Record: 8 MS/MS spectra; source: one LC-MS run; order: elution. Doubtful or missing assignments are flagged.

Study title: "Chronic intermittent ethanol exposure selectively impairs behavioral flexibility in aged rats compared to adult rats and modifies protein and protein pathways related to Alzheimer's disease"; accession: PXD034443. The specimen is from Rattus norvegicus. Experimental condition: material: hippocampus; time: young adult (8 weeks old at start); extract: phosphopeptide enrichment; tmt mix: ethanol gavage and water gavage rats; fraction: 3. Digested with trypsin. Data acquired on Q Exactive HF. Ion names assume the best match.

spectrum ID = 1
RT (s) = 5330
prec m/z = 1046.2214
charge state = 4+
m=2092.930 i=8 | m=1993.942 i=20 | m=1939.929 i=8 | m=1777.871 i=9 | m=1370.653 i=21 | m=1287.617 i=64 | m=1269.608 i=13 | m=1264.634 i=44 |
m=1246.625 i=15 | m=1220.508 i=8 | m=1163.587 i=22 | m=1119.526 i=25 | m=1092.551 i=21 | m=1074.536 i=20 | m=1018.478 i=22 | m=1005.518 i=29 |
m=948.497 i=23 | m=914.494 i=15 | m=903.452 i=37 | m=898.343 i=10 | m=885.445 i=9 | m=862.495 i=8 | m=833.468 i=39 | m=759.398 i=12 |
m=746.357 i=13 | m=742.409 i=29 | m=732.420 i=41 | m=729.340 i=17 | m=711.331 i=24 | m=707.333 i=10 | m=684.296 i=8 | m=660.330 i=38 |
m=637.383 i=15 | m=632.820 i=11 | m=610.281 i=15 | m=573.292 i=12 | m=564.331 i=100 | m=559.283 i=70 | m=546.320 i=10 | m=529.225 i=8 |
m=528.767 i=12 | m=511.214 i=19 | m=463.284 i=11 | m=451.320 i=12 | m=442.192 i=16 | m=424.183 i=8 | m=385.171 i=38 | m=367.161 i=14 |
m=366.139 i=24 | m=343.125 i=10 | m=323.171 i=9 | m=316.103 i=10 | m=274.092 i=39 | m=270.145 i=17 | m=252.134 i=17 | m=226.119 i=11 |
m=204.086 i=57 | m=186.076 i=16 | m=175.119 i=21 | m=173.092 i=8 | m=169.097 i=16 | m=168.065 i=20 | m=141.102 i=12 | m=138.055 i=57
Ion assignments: 141.102 (internal-PA-CO) | 169.097 (internal-PA) | 173.092 (internal-AT) | 175.119 (y1) | 252.134 (internal-ATP-H2O) | 270.145 (internal-ATP) | 385.171 (internal-PATD) | 442.192 (internal-PATDG) | 463.284 (b2) | 529.225 (internal-PATDGS) | 546.320 (b3-H2O) | 559.283 (y5) | 564.331 (b3) | 660.330 (y6) | 732.420 (b5) | 759.398 (y7) | 833.468 (b6) | 885.445 (y9-H2O) | 903.452 (y9) | 948.497 (b7) | 1005.518 (b8) | 1018.478 (y10) | 1074.536 (b9-H2O) | 1092.551 (b9) | 1119.526 (y11) | 1163.587 (b10) | 1246.625 (b11-H2O) | 1264.634 (b11) | 1269.608 (y13-H2O) | 1287.617 (y13) | 1370.653 (y14-H3PO4)
Possible sequences:
* [TMTpro]-SATPATDGSATPATDGSVT[Phospho]PATDGSIT[Phospho]PATDGSVTPATDR - 35%
* [TMTpro]-SATPATDGSATPATDGS[Phospho]VTPATDGSIT[Phospho]PATDGSVTPATDR - 20%
* [TMTpro]-SATPATDGSATPATDGSVTPATDGS[Phospho]IT[Phospho]PATDGSVTPATDR - 10%
* [TMTpro]-SATPATDGSATPAT[Phospho]DGSVTPATDGSIT[Phospho]PATDGSVTPATDR - 10%
* something unlisted - 25%
Too few site-determining ions to place the modification firmly.
Measured neutral mass: 4180.856 Da

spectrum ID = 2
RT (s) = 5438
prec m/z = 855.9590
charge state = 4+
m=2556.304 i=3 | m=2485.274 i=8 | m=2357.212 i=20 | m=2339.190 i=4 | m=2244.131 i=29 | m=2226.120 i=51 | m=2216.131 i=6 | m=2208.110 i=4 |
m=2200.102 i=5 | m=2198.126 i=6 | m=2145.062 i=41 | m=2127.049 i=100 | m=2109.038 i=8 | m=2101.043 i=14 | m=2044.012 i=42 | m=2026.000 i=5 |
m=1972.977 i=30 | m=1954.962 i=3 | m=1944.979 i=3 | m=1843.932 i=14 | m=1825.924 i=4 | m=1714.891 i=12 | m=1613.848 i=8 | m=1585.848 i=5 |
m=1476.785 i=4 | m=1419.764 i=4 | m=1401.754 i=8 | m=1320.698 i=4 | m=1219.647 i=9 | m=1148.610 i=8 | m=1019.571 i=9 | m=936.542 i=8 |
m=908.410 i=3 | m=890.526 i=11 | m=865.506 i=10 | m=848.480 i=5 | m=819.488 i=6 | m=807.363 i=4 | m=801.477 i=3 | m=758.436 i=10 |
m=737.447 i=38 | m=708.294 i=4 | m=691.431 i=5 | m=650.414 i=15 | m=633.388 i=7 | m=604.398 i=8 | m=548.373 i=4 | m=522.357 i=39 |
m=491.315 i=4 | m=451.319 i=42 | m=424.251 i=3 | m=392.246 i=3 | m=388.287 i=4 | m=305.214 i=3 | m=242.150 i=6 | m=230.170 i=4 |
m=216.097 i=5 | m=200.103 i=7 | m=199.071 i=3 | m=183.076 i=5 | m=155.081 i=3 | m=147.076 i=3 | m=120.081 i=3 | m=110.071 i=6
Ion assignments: 110.071 (imm H) | 200.103 (internal-QA) | 216.097 (internal-SQ) | 242.150 (internal-IQ) | 305.214 (intact tag) | 392.246 (b1) | 424.251 (y5-H2O++) | 451.319 (y1) | 491.315 (b2) | 522.357 (y2) | 604.398 (b3) | 633.388 (y3-NH3) | 650.414 (y3) | 691.431 (b4) | 737.447 (y4) | 801.477 (b5-H2O) | 819.488 (b5) | 848.480 (y5-NH3) | 865.506 (y5) | 890.526 (b6) | 936.542 (y6) | 1019.571 (b7) | 1148.610 (b8) | 1219.647 (b9) | 1320.698 (b10) | 1401.754 (b11-H2O) | 1419.764 (b11) | 1476.785 (b12) | 1585.848 (a13) | 1613.848 (b13) | 1714.891 (b14) | 1825.924 (b15-H2O) | 1843.932 (b15) | 1944.979 (a16) | 1954.962 (b16-H2O) | 1972.977 (b16) | 2026.000 (b17-H2O) | 2044.012 (b17) | 2127.049 (b18-H2O) | 2145.062 (b18) | 2216.131 (a19) | 2226.120 (b19-H2O) | 2244.131 (b19) | 2339.190 (b20-H2O) | 2357.212 (b20) | 2485.274 (b21) | 2556.304 (b22)
Possible sequences:
* [TMTpro]-SVLSQAEEATVGHTEEATVIQAQSQAK[TMTpro] - 99%
Modified residues: a TMTpro tag on the N-terminus and a TMTpro tag on K27
Calculated monoisotopic mass: 3419.8029 Da
Intensity explained: 88%
Source protein: A-kinase anchor protein 5 (Akap5, P24587)
Measured neutral mass: 3419.807 Da
Residues the ladder does not order: none

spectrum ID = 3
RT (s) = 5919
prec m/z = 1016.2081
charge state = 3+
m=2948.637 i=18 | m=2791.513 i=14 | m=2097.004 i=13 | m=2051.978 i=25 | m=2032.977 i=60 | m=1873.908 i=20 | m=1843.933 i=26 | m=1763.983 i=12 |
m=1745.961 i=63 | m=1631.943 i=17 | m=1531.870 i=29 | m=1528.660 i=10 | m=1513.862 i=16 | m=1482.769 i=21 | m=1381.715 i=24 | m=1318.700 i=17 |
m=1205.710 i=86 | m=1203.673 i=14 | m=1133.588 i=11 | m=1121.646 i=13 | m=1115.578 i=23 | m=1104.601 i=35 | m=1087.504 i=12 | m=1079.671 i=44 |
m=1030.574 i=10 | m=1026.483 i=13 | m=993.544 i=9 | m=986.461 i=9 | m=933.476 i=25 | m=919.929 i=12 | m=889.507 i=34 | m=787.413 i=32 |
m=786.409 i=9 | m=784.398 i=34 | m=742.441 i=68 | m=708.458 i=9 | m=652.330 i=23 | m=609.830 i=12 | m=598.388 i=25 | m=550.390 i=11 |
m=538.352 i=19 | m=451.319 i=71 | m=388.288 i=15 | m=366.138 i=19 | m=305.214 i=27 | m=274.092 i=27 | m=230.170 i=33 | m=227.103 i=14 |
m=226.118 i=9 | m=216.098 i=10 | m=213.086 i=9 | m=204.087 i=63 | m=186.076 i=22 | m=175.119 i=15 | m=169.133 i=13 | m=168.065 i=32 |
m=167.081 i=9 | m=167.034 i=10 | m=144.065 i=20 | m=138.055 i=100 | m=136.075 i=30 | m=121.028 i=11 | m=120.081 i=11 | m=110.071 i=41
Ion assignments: 120.081 (imm F) | 305.214 (intact tag) | 451.319 (y1) | 598.388 (y2) | 742.441 (y4) | 889.507 (y5) | 1030.574 (b15-H3PO4++) | 1079.671 (b5) | 1104.601 (y7) | 1203.673 (y8) | 1205.710 (b7-H3PO4) | 1318.700 (y9) | 1531.870 (b10-H3PO4) | 1745.961 (b12-H3PO4) | 1843.933 (b12)
Possible sequences:
* [TMTpro]-K[TMTpro]LGGDGS[Phospho]PTQVDVSQFGSFK[TMTpro] - 95%
Modified residues: a TMTpro tag on the N-terminus, a TMTpro tag on K1, phosphorylation on S7 and a TMTpro tag on K20
Calculated monoisotopic mass: 3045.5994 Da
Intensity explained: 35%
Source protein: Microtubule-associated protein 1B (Map1b, P15205)
Measured neutral mass: 3045.602 Da
Residues the ladder does not order: K1-D5, G6-V11, S14-Q15, G17-S18

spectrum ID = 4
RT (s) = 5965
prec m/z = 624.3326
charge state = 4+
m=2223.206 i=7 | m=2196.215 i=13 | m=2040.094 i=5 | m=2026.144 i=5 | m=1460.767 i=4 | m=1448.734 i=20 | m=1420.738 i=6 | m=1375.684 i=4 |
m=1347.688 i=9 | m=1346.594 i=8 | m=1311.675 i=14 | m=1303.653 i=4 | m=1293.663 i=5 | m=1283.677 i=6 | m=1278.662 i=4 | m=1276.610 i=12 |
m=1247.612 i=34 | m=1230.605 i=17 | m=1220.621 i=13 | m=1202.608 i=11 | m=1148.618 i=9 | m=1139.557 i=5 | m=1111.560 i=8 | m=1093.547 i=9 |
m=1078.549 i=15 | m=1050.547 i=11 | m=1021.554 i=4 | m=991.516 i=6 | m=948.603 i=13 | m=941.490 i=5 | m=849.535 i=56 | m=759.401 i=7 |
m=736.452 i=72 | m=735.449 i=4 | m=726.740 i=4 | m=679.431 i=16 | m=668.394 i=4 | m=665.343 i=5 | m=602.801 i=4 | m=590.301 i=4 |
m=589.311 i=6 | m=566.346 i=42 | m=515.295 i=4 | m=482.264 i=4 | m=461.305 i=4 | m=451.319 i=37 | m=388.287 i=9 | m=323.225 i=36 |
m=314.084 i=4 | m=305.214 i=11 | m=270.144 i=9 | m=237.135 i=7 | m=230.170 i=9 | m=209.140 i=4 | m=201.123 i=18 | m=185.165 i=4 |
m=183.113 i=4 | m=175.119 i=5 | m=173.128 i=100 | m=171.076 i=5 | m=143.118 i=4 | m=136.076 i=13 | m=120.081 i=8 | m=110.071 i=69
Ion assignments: 110.071 (imm H) | 136.076 (imm Y) | 173.128 (internal-SL-CO) | 183.113 (internal-SL-H2O) | 201.123 (internal-SL) | 209.140 (internal-HV-CO) | 237.135 (internal-HV) | 305.214 (intact tag) | 451.319 (y1) | 566.346 (y2) | 679.431 (y3) | 736.452 (y4) | 849.535 (y5) | 948.603 (y6) | 1148.618 (b9-H3PO4) | 1311.675 (b10-H3PO4) | 1448.734 (b11-H3PO4)
Possible sequences:
* [TMTpro]-SLS[Phospho]TSGESLYHVLGLDK[TMTpro] - 30%
* [TMTpro]-SLSTS[Phospho]GESLYHVLGLDK[TMTpro] - 20%
* [TMTpro]-SLSTSGES[Phospho]LYHVLGLDK[TMTpro] - 20%
* [TMTpro]-SLST[Phospho]SGESLYHVLGLDK[TMTpro] - 15%
* something unlisted - 15%
Too few site-determining ions to place the modification firmly.
Source protein: DnaJ homolog subfamily C member 5 (Dnajc5, P60905)
Measured neutral mass: 2493.301 Da

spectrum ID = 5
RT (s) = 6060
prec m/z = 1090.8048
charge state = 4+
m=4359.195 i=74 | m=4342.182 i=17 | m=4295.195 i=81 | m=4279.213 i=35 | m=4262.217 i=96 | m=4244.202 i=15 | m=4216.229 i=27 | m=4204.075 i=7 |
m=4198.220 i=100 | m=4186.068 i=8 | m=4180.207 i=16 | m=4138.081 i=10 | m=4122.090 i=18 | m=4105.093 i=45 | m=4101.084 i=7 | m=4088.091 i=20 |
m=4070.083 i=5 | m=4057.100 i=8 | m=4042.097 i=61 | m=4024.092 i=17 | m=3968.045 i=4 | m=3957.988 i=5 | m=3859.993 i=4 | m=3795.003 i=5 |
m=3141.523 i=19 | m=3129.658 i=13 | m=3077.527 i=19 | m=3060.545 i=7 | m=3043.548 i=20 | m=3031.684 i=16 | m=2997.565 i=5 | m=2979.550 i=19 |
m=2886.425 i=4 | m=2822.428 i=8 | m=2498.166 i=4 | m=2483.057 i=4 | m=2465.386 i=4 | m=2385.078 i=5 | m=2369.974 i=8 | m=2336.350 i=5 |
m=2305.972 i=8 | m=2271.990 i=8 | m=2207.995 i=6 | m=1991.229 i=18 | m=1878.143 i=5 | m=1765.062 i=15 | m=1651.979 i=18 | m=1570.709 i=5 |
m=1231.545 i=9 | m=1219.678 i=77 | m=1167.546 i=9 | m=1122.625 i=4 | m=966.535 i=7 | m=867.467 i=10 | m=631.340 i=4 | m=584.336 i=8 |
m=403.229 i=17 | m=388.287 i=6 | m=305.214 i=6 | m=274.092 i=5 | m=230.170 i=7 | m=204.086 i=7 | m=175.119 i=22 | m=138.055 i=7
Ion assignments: 175.119 (y1) | 305.214 (intact tag) | 403.229 (y3) | 584.336 (a3) | 631.340 (y5) | 867.467 (y7) | 966.535 (y8) | 1122.625 (y10) | 1167.546 (b8-CH4SO) | 1219.678 (y11) | 1231.545 (b8) | 1570.709 (b11-H3PO4) | 1651.979 (y12) | 1765.062 (y13) | 1878.143 (y14) | 1991.229 (y15) | 2271.990 (b17-H3PO4) | 2305.972 (b17-CH4SO) | 2336.350 (y18) | 2369.974 (b17) | 2385.078 (b18-H3PO4) | 2465.386 (y19) | 2483.057 (b18) | 2498.166 (b19-H3PO4) | 3031.684 (y24-H3PO4) | 3043.548 (b21-H3PO4) | 3077.527 (b21-CH4SO) | 3129.658 (y24) | 3141.523 (b21) | 3859.993 (b29-H3PO4) | 3957.988 (b29) | 4088.091 (b31-H3PO4) | 4122.090 (b31-CH4SO) | 4186.068 (b31)
Possible sequences:
* [TMTpro]-GSYM[Oxidation]EVEDNRS[Phospho]QVETEDLILK[TMTpro]PGVVHVIDIDR - 85%
* something unlisted - 15%
Modified residues: a TMTpro tag on the N-terminus, oxidation on M4, phosphorylation on S11 and a TMTpro tag on K21
Calculated monoisotopic mass: 4359.1955 Da
Intensity explained: 37%
Source protein: Aquaporin-4 (Aqp4, P47863)
Measured neutral mass: 4359.190 Da
Residues the ladder does not order: G1-D8, N9-V13, T15-D17, G23-V24, H26-V27, I28-D29, I30-D31

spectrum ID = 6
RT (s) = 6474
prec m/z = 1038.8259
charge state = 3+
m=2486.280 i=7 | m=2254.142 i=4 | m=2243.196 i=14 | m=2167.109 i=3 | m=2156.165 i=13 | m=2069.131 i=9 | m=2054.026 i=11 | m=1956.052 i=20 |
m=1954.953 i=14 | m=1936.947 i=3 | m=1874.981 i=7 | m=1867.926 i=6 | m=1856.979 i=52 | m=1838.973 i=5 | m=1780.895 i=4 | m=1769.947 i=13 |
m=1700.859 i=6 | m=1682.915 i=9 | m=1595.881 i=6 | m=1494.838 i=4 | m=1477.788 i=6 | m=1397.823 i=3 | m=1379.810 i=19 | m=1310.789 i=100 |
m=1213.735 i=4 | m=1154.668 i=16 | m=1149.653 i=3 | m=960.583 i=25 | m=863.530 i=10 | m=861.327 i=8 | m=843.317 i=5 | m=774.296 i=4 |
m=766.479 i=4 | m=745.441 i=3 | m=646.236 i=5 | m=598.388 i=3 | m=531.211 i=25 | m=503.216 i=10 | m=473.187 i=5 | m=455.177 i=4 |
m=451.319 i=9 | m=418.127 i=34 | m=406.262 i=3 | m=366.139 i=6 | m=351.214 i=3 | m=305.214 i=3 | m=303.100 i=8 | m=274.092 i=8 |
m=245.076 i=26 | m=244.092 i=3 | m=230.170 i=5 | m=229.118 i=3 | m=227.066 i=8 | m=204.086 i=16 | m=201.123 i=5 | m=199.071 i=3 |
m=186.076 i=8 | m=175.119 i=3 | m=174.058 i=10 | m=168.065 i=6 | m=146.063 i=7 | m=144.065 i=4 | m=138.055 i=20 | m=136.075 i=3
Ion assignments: 146.063 (a1) | 174.058 (b1) | 201.123 (internal-SL) | 227.066 (internal-ED-H2O) | 229.118 (internal-DI) | 244.092 (internal-DQ) | 245.076 (internal-ED) | 303.100 (b2) | 305.214 (intact tag) | 351.214 (internal-PPR) | 418.127 (b3) | 451.319 (y1) | 473.187 (internal-EDID) | 503.216 (a4) | 531.211 (b4) | 598.388 (y2) | 646.236 (b5) | 766.479 (y4) | 774.296 (b6) | 843.317 (b7-H2O) | 861.327 (b7) | 863.530 (y5) | 960.583 (y6) | 1213.735 (y8) | 1310.789 (y9) | 1379.810 (y10-H3PO4) | 1477.788 (y10) | 1494.838 (y11-H3PO4) | 1595.881 (y12-H3PO4) | 1682.915 (y13-H3PO4) | 1769.947 (y14-H3PO4) | 1780.895 (y13) | 1856.979 (y15-H3PO4) | 1867.926 (y14) | 1936.947 (y15-H2O) | 1954.953 (y15) | 1956.052 (y16-H3PO4) | 2054.026 (y16) | 2069.131 (y17-H3PO4) | 2156.165 (y18-H3PO4) | 2167.109 (y17) | 2243.196 (y19-H3PO4) | 2254.142 (y18) | 2486.280 (y21-H3PO4)
Possible sequences:
* [Acetyl]-MEDIDQSSLVSSSTDS[Phospho]PPRPPPAFK[TMTpro] - 98%
Modified residues: acetylation on the N-terminus, phosphorylation on S16 and a TMTpro tag on K25
Calculated monoisotopic mass: 3113.4589 Da
Intensity explained: 80%
Source protein: Reticulon-4 (Rtn4, Q9JK11)
Measured neutral mass: 3113.456 Da
Residues the ladder does not order: S13-D15, P18-R19, P22-A23

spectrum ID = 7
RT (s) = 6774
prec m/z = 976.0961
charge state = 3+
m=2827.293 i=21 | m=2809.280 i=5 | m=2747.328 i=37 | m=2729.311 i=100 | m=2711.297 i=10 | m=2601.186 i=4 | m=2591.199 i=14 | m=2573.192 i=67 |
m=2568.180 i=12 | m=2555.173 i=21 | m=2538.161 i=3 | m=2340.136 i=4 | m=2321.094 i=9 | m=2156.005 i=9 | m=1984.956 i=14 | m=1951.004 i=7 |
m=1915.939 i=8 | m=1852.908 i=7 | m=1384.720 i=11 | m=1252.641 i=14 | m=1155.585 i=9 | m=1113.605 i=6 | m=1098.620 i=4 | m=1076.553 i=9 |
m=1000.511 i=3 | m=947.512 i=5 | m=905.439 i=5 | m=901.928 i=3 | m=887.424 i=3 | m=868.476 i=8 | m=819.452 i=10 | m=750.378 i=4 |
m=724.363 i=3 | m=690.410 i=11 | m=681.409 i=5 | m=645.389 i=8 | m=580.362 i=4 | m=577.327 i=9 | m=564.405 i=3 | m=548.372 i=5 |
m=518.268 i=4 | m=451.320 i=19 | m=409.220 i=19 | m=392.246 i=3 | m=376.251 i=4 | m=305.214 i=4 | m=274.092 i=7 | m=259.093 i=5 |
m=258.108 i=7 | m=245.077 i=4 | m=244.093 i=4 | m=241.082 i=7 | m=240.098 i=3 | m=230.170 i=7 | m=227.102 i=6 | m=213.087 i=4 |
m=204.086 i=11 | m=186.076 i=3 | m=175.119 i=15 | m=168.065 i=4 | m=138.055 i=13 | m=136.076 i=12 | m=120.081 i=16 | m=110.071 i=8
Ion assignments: 136.076 (imm Y) | 175.119 (y1) | 305.214 (intact tag) | 376.251 (b1) | 409.220 (y3) | 724.363 (y6) | 750.378 (y12++) | 887.424 (y7) | 901.928 (y15++) | 1000.511 (y8) | 1384.720 (y11) | 1915.939 (y16) | 1984.956 (y17-H3PO4)
Possible sequences:
* [TMTpro]-AES[Phospho]GDS[Phospho]LSSEDRDLLYSIDAYR - 95%
Modified residues: a TMTpro tag on the N-terminus, phosphorylation on S3 and phosphorylation on S6
Calculated monoisotopic mass: 2925.2643 Da
Intensity explained: 15%
Measured neutral mass: 2925.266 Da
Residues the ladder does not order: E2-S6, S8-E10, R12-L14, S17-D19, A20-Y21

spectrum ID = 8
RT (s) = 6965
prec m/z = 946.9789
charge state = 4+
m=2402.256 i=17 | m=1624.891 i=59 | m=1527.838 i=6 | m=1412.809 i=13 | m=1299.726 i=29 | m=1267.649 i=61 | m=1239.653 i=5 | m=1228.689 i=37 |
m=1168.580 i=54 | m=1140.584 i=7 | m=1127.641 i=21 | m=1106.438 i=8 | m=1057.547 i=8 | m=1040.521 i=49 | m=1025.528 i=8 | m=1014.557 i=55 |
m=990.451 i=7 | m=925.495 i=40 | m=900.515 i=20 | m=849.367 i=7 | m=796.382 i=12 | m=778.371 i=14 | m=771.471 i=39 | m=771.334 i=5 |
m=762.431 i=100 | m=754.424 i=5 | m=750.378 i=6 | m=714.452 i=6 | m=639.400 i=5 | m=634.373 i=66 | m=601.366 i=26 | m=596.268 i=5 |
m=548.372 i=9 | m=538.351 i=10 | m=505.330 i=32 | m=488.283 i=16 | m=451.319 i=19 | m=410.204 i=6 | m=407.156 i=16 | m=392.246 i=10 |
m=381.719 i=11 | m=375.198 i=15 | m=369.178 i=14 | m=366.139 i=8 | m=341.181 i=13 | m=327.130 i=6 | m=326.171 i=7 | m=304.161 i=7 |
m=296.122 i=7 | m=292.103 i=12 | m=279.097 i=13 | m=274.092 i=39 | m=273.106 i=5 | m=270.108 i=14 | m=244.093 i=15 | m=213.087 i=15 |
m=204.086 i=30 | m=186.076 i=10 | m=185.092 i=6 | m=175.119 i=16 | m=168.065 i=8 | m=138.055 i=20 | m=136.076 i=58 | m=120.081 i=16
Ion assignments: 136.076 (imm Y) | 175.119 (y1) | 185.092 (internal-PD-CO) | 213.087 (internal-PD) | 244.093 (internal-DQ) | 270.108 (internal-PDG) | 279.097 (internal-YD) | 304.161 (y2) | 326.171 (internal-LPD) | 369.178 (internal-VPDG) | 375.198 (y3) | 392.246 (b1) | 407.156 (internal-QYD) | 488.283 (y4) | 505.330 (b2) | 601.366 (y5) | 634.373 (b3) | 714.452 (y6) | 762.431 (b4) | 771.471 (y7) | 900.515 (y8) | 925.495 (b5) | 1014.557 (y9) | 1040.521 (b6) | 1127.641 (y10) | 1140.584 (a7) | 1168.580 (b7) | 1228.689 (y11) | 1239.653 (a8) | 1267.649 (b8) | 1299.726 (y12) | 1412.809 (y13) | 1527.838 (y14) | 1624.891 (y15)
Possible sequences:
* [TMTpro]-SLEQYDQVPDGVS[Phospho]GTSLPDLATLNEGILLAER - 45%
* [TMTpro]-SLEQYDQVPDGVSGTS[Phospho]LPDLATLNEGILLAER - 35%
* [TMTpro]-SLEQYDQVPDGVSGT[Phospho]SLPDLATLNEGILLAER - 15%
Too few site-determining ions to place the modification firmly.
Source protein: Epidermal growth factor receptor substrate 15-like 1 (Eps15l1, A0A8I6A726)
Measured neutral mass: 3783.886 Da